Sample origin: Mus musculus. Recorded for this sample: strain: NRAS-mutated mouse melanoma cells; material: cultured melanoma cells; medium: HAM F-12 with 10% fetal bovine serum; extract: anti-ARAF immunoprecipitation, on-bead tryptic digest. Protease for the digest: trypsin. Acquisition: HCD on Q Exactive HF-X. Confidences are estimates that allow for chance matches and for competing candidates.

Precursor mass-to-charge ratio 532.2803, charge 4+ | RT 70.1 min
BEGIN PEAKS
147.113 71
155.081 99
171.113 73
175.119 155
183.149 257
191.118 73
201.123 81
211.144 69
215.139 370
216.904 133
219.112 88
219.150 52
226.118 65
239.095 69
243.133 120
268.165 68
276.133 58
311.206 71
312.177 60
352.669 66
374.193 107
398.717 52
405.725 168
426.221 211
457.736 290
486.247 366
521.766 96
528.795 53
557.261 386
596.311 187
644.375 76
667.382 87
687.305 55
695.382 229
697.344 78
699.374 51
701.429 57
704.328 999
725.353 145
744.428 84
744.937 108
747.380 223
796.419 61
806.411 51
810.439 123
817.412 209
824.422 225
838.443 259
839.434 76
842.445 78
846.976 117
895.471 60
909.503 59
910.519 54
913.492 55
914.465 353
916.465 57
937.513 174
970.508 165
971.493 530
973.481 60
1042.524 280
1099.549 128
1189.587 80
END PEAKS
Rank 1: LEDGRGPLVFAGPIFMNHR
Confidence in the match: 99%
Modifications: none | Mass error: +1.4 ppm | Matched intensity: 63% | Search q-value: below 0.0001 | Protein: E3 ubiquitin-protein ligase MYCBP2 (Mycbp2, Q7TPH6) | Residues: 872-890 | Species: Mus musculus
Peak assignments: int GP (155.081) | y1 (175.119) | int PL-CO (183.149) | int FA-CO (191.118) | int PL (211.144) | a2 (215.139) | int FA (219.112) | int AGP (226.118) | b2 (243.133) | int GPL (268.165) | int FAG (276.133) | y2 (312.177) | y5++ (352.669) | y3 (426.221) | y7++ (457.736) | y8++ (486.247) | y9++ (521.766) | y4 (557.261) | y5-NH3 (687.305) | y5 (704.328) | b7 (725.353) | y6 (817.412) | b8 (838.443) | y7 (914.465) | b9 (937.513) | y8 (971.493) | y9 (1042.524) | y10 (1189.587)